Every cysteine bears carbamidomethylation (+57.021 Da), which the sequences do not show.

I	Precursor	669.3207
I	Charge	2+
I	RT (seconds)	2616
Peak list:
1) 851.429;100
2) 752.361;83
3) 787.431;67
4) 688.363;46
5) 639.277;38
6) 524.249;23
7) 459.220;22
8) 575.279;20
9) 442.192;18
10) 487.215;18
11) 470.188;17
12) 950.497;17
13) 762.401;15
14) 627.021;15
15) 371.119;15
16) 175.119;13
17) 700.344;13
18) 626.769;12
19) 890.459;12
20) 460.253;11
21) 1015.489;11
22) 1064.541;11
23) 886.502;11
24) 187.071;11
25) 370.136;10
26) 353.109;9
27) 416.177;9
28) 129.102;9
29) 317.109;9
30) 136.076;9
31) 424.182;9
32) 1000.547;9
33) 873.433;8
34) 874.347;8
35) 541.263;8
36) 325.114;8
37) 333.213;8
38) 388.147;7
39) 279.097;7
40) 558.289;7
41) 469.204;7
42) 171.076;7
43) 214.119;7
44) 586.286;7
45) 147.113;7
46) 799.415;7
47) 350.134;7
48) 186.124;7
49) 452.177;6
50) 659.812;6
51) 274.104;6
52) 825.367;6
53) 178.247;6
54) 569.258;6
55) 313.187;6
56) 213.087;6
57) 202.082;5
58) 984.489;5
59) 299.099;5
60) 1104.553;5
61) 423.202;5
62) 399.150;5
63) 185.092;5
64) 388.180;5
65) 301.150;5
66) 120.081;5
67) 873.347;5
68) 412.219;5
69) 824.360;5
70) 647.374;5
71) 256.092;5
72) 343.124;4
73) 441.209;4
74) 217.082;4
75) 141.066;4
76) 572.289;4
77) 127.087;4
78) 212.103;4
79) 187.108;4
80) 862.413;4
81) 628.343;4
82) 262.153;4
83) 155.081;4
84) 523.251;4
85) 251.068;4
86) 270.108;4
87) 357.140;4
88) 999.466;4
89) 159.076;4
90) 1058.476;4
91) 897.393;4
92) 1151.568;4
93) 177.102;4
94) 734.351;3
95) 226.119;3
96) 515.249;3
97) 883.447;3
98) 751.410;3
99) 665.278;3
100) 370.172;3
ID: ADSNVVLDTTM[Oxidation]R
Match probability: 0.99
Formula: C53H92N16O22S; Cleavages seen: 9 of 11; From protein: Cartilage oligomeric matrix protein (COMP, P49747); Location: 707-718; Neutral mass: 1336.627 Da; Cleavage: one end was not made by the enzyme
Explained peaks: 175.119: y1 | 423.202: y3 | 524.249: y4 | 639.277: y5 | 752.361: y6 | 851.429: y7 | 950.497: y8 | 1064.541: y9 | 1151.568: y10 | 187.071: b2 | 274.104: b3 | 388.147: b4 | 487.215: b5 | 586.286: b6 | 460.253: y4-64 | 575.279: y5-64 | 688.363: y6-64 | 734.351: y6-18 | 787.431: y7-64 | 886.502: y8-64 | 1000.547: y9-64 | 256.092: b3-18 | 370.136: b4-18 | 371.119: b4-17 | 469.204: b5-18 | 470.188: b5-17 | 569.258: b6-17 | 999.466: b10-17 | 159.076: a2 | 459.220: a5 | 558.289: a6 | 299.099: internal DSN-18 | 301.150: internal SNV | 313.187: internal NVV | 317.109: internal DSN | 416.177: internal DSNV

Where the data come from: Taxonomy: Homo sapiens. Conditions of this sample: material: intervertebral disc; extract: 4M guanidine hydrochloride extract, tryptic peptides; fraction: high pH reversed-phase fraction 2. Digestion of the proteins employed trypsin. Instrument and fragmentation method: Orbitrap Fusion Lumos, HCD.